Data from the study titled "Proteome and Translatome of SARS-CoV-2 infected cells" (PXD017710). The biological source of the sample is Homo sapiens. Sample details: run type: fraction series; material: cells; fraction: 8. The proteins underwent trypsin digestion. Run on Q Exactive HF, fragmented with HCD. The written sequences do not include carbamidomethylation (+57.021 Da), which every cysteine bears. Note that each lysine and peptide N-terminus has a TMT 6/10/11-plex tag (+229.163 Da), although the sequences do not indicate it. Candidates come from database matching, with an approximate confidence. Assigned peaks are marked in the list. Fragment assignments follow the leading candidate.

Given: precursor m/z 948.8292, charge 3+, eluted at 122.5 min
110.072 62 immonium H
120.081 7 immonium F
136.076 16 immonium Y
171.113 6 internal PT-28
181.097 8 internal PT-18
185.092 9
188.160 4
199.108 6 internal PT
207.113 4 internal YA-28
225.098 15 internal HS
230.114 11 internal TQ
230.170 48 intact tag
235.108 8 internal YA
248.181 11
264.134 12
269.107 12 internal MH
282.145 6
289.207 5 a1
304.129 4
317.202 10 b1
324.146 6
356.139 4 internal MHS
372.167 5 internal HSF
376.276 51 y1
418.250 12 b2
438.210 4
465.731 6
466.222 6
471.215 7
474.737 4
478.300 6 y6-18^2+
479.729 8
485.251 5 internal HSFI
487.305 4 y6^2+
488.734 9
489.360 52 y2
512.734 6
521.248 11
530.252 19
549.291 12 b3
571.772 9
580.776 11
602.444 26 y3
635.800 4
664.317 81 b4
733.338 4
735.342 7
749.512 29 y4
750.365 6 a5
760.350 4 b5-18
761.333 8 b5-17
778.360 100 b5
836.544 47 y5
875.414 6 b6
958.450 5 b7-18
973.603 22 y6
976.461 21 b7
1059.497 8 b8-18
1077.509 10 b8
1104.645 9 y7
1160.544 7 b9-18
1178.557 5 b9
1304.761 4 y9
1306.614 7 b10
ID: STMDNPTTTQYASLMHSFILK (secure, 99%)
PTMs: only the fixed ones
Elemental formula: C120[13C]8H204N28[15N]2O38S2
Theoretical neutral mass: 2843.4603 Da
Mass error: +1.9 ppm
Explained intensity: 82%
Bond coverage: 18 of 20
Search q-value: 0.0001
Observed mass: 2843.466 Da
Order not shown by the fragments: Y11-A12, S13-L14